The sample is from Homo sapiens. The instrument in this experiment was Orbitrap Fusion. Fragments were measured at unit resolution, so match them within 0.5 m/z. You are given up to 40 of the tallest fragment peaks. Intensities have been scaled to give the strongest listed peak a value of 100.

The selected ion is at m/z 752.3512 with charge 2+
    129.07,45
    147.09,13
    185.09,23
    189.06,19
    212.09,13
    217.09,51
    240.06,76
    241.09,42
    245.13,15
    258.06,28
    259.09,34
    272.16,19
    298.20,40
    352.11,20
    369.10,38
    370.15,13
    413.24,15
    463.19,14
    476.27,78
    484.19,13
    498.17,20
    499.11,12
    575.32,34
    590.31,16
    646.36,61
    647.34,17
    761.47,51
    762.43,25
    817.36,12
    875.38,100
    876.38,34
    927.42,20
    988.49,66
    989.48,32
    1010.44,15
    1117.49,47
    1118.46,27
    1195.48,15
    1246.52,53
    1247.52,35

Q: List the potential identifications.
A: EQEELNDAVGFSR[Label:13C(6)15N(4)]
Confidence: 0.99

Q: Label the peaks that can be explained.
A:
y1	185.09
b2-18	240.06
b2	258.06
y2	272.16
b3-18	369.10
y4	476.27
b4-18	498.17
y5	575.32
y6	646.36
y6 iso1	647.34
y7	761.47
y7 iso1	762.43
y8	875.38
y8 iso1	876.38
y9	988.49
y9 iso1	989.48
b9-18	1010.44
y10	1117.49
y10 iso1	1118.46
y11	1246.52
y11 iso1	1247.52

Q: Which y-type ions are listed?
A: y1, y2, y4, y5, y6, y7, y8, y9, y10 and y11.

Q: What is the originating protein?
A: Poly(A)-specific ribonuclease PARN (PARN, O95453), residues 260 to 272.

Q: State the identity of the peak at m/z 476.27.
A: What appears at m/z 476.27 is y4, namely the last 4 residues (GFSR), charge 1+.